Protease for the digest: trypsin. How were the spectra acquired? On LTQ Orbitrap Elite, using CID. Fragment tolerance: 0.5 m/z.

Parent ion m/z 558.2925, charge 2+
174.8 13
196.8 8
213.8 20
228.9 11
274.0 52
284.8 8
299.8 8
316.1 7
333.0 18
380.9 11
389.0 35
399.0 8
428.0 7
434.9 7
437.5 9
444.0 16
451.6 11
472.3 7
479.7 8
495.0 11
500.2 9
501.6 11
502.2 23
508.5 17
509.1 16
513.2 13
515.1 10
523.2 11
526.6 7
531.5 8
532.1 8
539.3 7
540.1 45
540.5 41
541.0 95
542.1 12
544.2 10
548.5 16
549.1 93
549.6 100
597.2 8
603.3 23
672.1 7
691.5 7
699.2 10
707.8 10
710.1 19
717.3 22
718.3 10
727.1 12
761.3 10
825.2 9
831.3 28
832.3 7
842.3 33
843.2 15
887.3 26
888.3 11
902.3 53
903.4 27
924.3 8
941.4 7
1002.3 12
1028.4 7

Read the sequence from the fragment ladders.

The precursor at m/z 558.2925, charge 2+, has a neutral mass of 1114.570 Da.

The y series goes from the C-terminus, and its starting value is water plus a proton (19.018):
y1 174.8: +155.8 = R
y2 274.0: +99.2 = V
y3 389.0: +115.0 = D
y4 502.2: +113.2 = L/I
y5 603.3: +101.1 = T
y6 717.3: +114.0 = N
y7 831.3: +114.0 = N
y8 902.3: +71.0 = A
MH+ minus the last y ion: 213.3 = a gap, perhaps G + R, or N + V

The b ions, taken from the N-terminus, build up from a proton (1.007):
b2 213.8: +212.8 = a gap, perhaps G + R, or N + V
b3 284.8: +71.0 = A
b4 399.0: +114.2 = N
b5 513.2: +114.2 = N
b7 727.1: +213.9 = a gap, perhaps D + V, or L/I + T
b8 842.3: +115.2 = D
b9 941.4: +99.1 = V
MH+ minus water minus the last b ion: 156.2 = R

Combined: {212.8}ANNTLDVR. These steps give only the mass of each gap. I and L are not distinguished.

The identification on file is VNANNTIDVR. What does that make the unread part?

The gap of 212.8 is VN, calculated 213.111.
The peptide's calculated mass is 1114.573 Da.

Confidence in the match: 0.95
Assignments:
174.8,y1
196.8,b2-NH3
213.8,b2
274.0,y2
284.8,b3
380.9,b4-H2O
389.0,y3
399.0,b4
451.6,y8²⁺
495.0,b5-H2O
502.2,y4
513.2,b5
549.1,prec-H2O²⁺
597.2,b6-NH3
603.3,y5
699.2,y6-H2O or a7
710.1,b7-NH3
717.3,y6
718.3,y6 M+1
727.1,b7
825.2,b8-NH3
831.3,y7
832.3,y7 M+1
842.3,b8
843.2,b8 M+1
902.3,y8
903.4,y8 M+1
924.3,b9-NH3
941.4,b9